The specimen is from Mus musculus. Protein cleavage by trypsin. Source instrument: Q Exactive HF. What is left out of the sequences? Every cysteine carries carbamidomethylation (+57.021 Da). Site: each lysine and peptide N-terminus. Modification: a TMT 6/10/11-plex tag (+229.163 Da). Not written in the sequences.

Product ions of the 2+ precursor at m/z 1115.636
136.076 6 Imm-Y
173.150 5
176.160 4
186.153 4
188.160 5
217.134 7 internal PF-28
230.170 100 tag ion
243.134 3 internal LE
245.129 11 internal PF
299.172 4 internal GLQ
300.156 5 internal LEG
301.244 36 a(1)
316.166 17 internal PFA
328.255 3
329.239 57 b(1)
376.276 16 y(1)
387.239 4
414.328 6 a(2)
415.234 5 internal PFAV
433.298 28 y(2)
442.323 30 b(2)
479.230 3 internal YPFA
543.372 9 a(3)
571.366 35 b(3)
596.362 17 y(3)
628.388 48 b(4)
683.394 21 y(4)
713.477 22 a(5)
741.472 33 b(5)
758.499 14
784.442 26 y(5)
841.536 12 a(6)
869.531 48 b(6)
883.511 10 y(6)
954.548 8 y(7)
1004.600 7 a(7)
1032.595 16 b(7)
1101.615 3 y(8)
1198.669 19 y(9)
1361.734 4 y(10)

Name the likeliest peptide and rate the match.
* VLEGLQYPFAVTSYGK (99%)

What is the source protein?
Nidogen-1 (Nid1, P10493), residues 1144 to 1159.

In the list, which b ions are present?
b1, b2, b3, b4, b5, b6 and b7.